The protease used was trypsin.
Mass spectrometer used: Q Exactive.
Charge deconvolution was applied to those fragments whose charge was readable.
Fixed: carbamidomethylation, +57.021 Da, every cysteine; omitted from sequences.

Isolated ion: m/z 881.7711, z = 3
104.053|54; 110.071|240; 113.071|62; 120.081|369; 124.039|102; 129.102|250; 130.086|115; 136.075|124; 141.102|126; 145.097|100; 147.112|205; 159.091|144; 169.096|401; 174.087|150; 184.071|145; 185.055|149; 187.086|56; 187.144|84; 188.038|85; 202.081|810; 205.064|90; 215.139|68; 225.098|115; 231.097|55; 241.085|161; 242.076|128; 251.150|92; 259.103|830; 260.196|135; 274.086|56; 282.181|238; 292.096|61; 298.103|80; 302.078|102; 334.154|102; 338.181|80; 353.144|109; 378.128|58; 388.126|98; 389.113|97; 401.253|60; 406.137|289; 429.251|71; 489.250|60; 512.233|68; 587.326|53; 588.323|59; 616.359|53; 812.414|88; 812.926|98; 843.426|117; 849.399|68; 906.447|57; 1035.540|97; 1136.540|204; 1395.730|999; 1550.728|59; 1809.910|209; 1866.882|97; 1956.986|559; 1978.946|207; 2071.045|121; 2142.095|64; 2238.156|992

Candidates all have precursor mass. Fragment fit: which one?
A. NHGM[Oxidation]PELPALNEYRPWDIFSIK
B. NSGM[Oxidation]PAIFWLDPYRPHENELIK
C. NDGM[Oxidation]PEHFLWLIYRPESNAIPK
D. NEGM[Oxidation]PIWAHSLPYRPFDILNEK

B, NSGM[Oxidation]PAIFWLDPYRPHENELIK.

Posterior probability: 0.99
Ions assigned:
imm M: 104.053
imm H: 110.071
imm F: 120.081
y1-H2O: 129.102
y1-NH3: 130.086
imm Y: 136.075
PA-CO internal: 141.102
y1: 147.112
imm W: 159.091
PA internal: 169.096
a2: 174.087
b2-H2O: 184.071
b2-NH3: 185.055
y3^2: 187.144
b2: 202.081
GM[Oxidation] internal: 205.064
b3-NH3: 242.076
b3: 259.103
y2: 260.196
SGM[Oxidation]-H2O internal: 274.086
PAI internal: 282.181
SGM[Oxidation] internal: 292.096
FW internal: 334.154
b4-H2O: 388.126
b4-NH3: 389.113
b4: 406.137
PAIF internal: 429.251
y5: 616.359
y16^2: 1035.540
y11: 1395.730
y14: 1809.910
y15: 1956.986
y18: 2238.156